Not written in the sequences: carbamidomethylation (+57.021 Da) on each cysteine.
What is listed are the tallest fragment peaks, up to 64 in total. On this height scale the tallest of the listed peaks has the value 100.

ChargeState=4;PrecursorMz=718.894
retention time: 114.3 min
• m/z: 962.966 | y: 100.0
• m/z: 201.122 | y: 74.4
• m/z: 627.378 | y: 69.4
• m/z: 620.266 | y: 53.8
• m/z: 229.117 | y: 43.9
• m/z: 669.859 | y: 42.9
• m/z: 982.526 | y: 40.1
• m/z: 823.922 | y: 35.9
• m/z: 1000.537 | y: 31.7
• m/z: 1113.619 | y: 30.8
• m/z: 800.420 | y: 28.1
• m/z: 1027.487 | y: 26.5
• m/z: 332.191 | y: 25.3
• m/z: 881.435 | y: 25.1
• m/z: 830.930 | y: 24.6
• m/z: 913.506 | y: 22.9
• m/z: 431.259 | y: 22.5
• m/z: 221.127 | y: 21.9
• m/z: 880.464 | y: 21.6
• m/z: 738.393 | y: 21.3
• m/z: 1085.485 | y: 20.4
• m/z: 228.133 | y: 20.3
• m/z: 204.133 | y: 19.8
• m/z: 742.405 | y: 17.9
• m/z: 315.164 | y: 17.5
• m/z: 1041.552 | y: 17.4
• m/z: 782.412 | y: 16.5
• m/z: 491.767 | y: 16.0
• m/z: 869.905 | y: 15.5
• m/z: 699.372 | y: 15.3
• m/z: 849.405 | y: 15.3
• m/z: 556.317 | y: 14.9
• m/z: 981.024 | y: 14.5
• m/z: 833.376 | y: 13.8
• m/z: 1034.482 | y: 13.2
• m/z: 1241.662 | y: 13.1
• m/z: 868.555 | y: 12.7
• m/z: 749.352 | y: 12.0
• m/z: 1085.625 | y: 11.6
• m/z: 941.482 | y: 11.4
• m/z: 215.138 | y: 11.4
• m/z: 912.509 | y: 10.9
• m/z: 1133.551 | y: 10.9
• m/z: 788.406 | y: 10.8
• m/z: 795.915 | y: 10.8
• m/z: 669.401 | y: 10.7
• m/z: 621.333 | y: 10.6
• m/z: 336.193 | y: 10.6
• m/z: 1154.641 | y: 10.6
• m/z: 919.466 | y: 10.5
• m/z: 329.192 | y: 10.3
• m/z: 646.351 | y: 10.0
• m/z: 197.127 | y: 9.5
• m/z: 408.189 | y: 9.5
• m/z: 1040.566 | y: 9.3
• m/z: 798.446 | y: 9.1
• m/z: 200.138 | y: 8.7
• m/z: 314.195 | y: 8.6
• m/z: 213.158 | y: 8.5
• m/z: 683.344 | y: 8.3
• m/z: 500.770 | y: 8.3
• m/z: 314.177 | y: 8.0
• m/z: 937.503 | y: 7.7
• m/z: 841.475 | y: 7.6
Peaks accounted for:
| m/z | ion |
|---|---|
| 204.133 | y2 +GK |
| 332.191 | y3 +Q |
| 431.259 | y4 +V |
| 627.378 | y6 +PV |
| 314.195 | y6²⁺ |
| 742.405 | y7 +D |
| 841.475 | y8 +V |
| 912.509 | y9 +A |
| 1041.552 | y10 +E |
| 1154.641 | y11 +L |
| 646.351 | y12²⁺ +H |
| 738.393 | y14²⁺ +PS |
| 830.930 | y16²⁺ +AN |
| 880.464 | y17²⁺ +V |
| 201.122 | b2 +VT |
| 699.372 | b6 |
| 800.420 | b7 +T |
| 913.506 | b8 +L |
| 1000.537 | b9 +S |
| 500.770 | b9²⁺ |
| 1113.619 | b10 +L |
| 981.024 | b18²⁺ |
| 315.164 | y3-NH3 |
| 782.412 | b7-H2O |
| 982.526 | b9-H2O |
| 491.767 | b9-H2O²⁺ |
| 1085.625 | a10 |
| 197.127 | int PV |
| 200.138 | int NI-CO |
| 213.158 | int LV |
| 215.138 | int IT |
| 228.133 | int NI |
Call: VTDRNITLSLVANPSHLEAVDPVVQGK
Chance of being right: 0.99
Formula: C125H210N36O41 | Monoisotopic mass: 2871.5454 Da | Explained intensity: 52% | Backbone bonds with an ion: 18 of 26 | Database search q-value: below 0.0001 | Protein match: 2-oxoglutarate dehydrogenase complex component E1 (OGDH, A0A671TLQ0) | Organism: Sparus aurata | Order not shown by the fragments: V1-T2, D3-I6, A12-N13, P14-S15, P22-V23, G26-K27

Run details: The sample was taken from Sparus aurata. Sample conditions: material: skin mucus; treatment: hypoxia. Enzymatic digestion was performed using trypsin. Mass spectrometer used: Q Exactive.